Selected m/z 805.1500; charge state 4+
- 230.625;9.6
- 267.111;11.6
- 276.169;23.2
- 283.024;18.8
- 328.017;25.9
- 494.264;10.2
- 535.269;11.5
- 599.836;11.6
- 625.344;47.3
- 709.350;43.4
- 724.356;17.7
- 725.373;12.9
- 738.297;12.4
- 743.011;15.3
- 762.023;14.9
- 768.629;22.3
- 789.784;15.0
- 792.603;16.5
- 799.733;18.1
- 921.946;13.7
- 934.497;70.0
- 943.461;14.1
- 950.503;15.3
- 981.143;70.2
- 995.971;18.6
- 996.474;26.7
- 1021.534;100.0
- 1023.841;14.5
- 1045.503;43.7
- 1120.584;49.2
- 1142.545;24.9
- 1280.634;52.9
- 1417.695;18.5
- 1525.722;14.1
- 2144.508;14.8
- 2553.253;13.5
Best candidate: FKDSIQTLGHVDSSGQVHC[Carbamidomethyl]VSPLLYESGR via the M+1 peak (90%)
Mods: carbamidomethylation on C19
Backbone bonds with an ion: 11 of 28
Source protein: Sushi domain-containing protein 2 (SUSD2, Q9UGT4)
Residues: 97-125
Neutral mass: 3216.571 Da (M+1 peak)
Residues whose order the peaks leave open: D3-T7, G9-H10, D12-V17, C19-V20, P22-L23, L24-R29
Annotation: 276.169 b2, 709.350 y12 2+, 724.356 y6, 762.023 y21 3+, 799.733 y22 3+, 934.497 y8, 981.143 y27 3+, 995.971 y18 2+, 996.474 y18 2+ M+1, 1021.534 y9, 1023.841 y28 3+, 1045.503 y19 2+, 1142.545 y21 2+, 1280.634 y11, 1417.695 y12

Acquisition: Taxon: Homo sapiens. Conditions of this sample: material: saphenous vein tissue; clinical group: normal saphenous vein; extract: 4 M guanidine hydrochloride extract. Proteolysis was carried out with trypsin. Fragmentation = HCD.